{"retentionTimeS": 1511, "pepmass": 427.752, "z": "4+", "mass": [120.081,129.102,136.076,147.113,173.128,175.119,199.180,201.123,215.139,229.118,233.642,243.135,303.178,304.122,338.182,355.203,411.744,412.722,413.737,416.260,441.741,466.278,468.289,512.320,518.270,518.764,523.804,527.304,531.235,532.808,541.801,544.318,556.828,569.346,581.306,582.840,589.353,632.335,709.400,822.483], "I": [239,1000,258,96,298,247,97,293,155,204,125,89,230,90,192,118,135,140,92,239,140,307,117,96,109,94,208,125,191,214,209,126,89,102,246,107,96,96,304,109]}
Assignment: VEVKDVRLPQQLQR
Probability correct: 0.99
Runners-up: n/a
Formula: C74H130N24O22; Calculated monoisotopic mass: 1706.9792 Da; Explained intensity: 21%; Cleavages seen: 6 of 13; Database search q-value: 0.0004; Observed mass: 1706.979 Da
Assignments: 175.119 y1; 201.123 a2; 229.118 b2; 303.178 y2; 416.260 y3; 544.318 y4; 569.346 y9++; 582.840 b10++

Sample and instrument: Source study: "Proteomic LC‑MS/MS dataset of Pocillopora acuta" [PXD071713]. The sample was sourced from Pocillopora acuta. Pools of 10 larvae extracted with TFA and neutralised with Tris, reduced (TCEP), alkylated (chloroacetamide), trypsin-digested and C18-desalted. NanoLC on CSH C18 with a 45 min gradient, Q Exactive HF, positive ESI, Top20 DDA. Conditions of this sample: material: whole larvae (pool of 10); time: planula larva. Digest: trypsin. The measurements used Q Exactive HF as the mass spectrometer and HCD for fragmentation.